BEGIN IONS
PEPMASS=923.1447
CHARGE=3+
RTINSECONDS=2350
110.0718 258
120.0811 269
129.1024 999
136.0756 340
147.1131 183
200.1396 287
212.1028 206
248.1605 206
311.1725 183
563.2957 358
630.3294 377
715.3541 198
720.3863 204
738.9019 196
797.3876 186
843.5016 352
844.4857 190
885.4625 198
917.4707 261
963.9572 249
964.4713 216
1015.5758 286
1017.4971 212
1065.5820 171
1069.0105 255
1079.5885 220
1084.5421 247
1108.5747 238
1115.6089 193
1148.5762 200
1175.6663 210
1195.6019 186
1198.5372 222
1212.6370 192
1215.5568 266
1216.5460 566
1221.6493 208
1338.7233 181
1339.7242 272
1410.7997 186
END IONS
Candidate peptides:
  DKTKQDWINYHYEGFPLIASLTK | 60%
Measured neutral mass: 2766.412 Da
Fragment matches: 110.07 imm. H, 120.08 imm. F, 129.10 y1-18, 136.08 imm. Y, 147.11 y1, 248.16 y2, 715.35 b11(2+), 917.47 p-17(3+), 1175.67 y11, 1338.72 y12, 1339.72 y12 iso1

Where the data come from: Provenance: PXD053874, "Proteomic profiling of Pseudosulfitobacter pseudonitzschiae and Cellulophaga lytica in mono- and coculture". The study covers Cellulophaga lytica and Pseudosulfitobacter pseudonitzschiae. The sample: material: cells from agar colonies; medium: RMAR agar (1.2% agar). Digestion: trypsin. Instrument: Orbitrap Exploris 480 (fragmentation by HCD).